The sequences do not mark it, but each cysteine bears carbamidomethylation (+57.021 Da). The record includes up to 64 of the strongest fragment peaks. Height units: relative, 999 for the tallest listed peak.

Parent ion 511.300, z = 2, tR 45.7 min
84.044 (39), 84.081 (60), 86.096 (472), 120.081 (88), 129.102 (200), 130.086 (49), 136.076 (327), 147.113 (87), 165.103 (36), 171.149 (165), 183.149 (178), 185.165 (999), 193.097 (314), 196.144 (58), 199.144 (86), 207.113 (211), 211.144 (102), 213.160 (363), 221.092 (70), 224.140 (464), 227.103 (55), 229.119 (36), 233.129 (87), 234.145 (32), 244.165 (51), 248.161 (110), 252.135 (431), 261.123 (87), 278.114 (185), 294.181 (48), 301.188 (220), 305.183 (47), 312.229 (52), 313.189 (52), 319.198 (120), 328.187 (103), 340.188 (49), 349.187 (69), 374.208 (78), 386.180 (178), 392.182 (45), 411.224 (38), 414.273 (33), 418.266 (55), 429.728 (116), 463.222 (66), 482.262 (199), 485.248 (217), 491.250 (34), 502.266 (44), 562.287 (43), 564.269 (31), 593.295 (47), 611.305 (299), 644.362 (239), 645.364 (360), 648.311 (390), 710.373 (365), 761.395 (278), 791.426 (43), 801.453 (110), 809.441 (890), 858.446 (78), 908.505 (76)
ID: LVVVEYATK (confidence 0.99)
Modified residues: none | Elemental formula: C48H80N10O14 | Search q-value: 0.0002 | Measured neutral mass: 1020.585 Da | Residues whose order the peaks leave open: none
What each peak is:
84.044  Imm-E-H2O
84.081  Imm-K-NH3
86.096  Imm-L/I
129.102  y1-H2O
130.086  y1-NH3
136.076  Imm-Y
147.113  y1
171.149  int. VV-CO
185.165  a2
199.144  int. VV
213.160  b2
229.119  int. VE
248.161  y2
301.188  y3-H2O
312.229  b3
319.198  y3
328.187  int. VVE
392.182  int. VEY
463.222  int. VEYA
482.262  y4
491.250  int. VVEY
593.295  y5-H2O
611.305  y5
710.373  y6
791.426  y7-H2O
809.441  y7
908.505  y8

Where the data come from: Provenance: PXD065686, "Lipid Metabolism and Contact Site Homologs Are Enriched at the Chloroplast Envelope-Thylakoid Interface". Organism of origin: Lathyrus oleraceus. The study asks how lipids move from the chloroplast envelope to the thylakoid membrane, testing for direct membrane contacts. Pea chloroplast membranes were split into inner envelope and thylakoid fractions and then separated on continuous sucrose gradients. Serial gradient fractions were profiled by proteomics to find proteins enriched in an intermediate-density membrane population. Experimental condition: material: chloroplast membrane fraction; extract: sucrose gradient membrane fraction, in-gel tryptic digest. Proteins were digested with trypsin. Spectra were acquired on Orbitrap Eclipse.